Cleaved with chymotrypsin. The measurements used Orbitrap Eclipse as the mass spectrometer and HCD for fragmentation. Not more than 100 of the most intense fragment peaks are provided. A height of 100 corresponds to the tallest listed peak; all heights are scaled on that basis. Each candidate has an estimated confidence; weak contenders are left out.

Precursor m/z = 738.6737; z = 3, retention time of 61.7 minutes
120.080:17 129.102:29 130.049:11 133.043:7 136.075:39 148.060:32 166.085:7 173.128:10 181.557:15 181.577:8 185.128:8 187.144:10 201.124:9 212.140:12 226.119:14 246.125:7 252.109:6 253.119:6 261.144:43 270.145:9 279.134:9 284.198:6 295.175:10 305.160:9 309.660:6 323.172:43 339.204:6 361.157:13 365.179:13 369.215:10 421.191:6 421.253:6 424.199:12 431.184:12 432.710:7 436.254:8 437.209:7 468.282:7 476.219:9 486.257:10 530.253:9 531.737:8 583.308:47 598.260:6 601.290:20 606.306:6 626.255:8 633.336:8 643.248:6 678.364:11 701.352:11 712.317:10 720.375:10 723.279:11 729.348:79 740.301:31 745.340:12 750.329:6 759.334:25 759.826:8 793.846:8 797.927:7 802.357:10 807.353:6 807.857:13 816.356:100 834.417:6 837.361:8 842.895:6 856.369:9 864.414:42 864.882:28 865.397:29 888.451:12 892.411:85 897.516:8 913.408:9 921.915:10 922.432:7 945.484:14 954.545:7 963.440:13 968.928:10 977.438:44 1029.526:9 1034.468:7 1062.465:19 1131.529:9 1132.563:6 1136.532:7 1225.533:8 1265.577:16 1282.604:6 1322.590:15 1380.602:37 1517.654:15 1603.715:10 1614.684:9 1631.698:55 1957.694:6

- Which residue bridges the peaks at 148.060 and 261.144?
  The separation is 113.084, consistent with leucine or isoleucine (L/I) at residue mass 113.084.

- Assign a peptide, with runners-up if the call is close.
  * NC(+57.02)RVAQYPFEDHNPPQLE (99%)

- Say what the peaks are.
  b13^2	816.356
b7	892.411
b6	729.348
b13	1631.698
y5	583.308
b16^2	977.438
y2	261.144
internal PPQ	323.172
a7	864.414
immonium Y	136.075
b11	1380.602
y1	148.060
internal PFEDHN	740.301
b14^2	864.882
b12^2	759.334
b5	601.290
immonium F	120.080
b10	1265.577
b12	1517.654
y11	1322.590
internal PQ	226.119
b6^2	365.179
b3	431.184
a6	701.352
y1-H2O	130.049
b16-NH3^2	968.928
a13	1603.715
y4	486.257
b6-NH3	712.317
b13-NH3	1614.684
b15^2	913.408
b4	530.253
b14-NH3^2	856.369
internal PFEDH	626.255
internal PPQL	436.254
b9	1136.532
immonium C(cam)	133.043
b12-H2O^2	750.329
y7	834.417
internal PQL	339.204
internal HN	252.109
y14^2	842.895

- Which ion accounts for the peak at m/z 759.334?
  m/z: 759.334 | Ion: b12^2 | Description: the first 12 residues (NCRVAQYPFEDH), charge 2+

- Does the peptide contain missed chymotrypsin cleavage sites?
  Cleavage did not occur after F9 and L17; the total is 2.

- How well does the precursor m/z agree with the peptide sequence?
  The deviation from the calculated m/z of 738.6726 is +1.5 ppm.